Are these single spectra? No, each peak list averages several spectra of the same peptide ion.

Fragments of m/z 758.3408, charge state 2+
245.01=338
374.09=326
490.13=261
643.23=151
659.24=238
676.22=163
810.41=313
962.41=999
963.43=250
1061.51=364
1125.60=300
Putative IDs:
* FNEVSESM(ox)SADKR 0.90
Modified residues: oxidation on M8
Elemental formula: C61H98N18O25S
Matched intensity: 46%
Order taken from the database: F1-E3, S5-E6, S7-R13
Assignments: b2-NH3 = 245.01 | b3-NH3 = 374.09 | b4 = 490.13 | y12-H2O^2 or y12-NH3^2 = 676.22 | y7 = 810.41 | y10 = 1125.60

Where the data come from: Sample origin: Zea mays. Fragmentation was done with HCD. Fragment masses are of low resolution, good to about 0.5 m/z.